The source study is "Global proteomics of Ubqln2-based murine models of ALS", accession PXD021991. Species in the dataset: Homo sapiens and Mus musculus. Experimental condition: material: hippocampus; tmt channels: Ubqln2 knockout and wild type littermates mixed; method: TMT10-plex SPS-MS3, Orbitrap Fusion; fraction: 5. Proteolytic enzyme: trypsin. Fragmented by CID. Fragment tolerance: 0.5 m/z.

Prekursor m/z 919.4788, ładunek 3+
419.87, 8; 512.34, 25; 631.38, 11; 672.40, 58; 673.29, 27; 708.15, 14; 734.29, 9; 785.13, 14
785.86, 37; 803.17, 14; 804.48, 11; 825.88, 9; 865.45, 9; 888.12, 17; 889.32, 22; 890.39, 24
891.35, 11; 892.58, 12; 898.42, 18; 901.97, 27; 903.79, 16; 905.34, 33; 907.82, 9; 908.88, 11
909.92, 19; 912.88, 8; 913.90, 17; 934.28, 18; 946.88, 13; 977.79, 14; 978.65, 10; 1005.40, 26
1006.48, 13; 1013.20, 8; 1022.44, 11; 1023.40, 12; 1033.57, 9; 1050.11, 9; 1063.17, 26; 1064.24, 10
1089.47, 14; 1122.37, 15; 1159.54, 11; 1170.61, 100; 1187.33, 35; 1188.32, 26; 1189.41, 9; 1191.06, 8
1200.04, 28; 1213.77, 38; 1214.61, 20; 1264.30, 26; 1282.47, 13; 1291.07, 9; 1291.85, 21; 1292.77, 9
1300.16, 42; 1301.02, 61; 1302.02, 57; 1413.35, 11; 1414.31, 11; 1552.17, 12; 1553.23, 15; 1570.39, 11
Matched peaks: y7^2+ at 419.87, y9 at 1022.44, y12^2+ at 672.40, y14^2+ at 785.86, y17^2+ at 934.28, y18^2+ at 977.79, y22^2+ at 1213.77, b6 at 890.39, b9 at 1187.33, b20^2+ at 1200.04, b22^2+ at 1291.85, b6 13C at 891.35, b9 13C at 1188.32
Potential peptides:
* (tmt)-TSPC(cam)QSPTVPEYSAPSLPIRPSR, high, 90%
Modifications: a TMT 6/10/11-plex tag on the N-terminus and carbamidomethylation on C4
Share of listed intensity explained: 26%
Bond coverage: 9 of 22
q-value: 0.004
From protein: Synaptojanin-1 (Synj1, Q8CHC4)
Location: 1048-1070
Order not fixed by the main ion series: S2-Q5, P7-V9, P10-E11, Y12-A14, P15-S16, L17-R20, P21-S22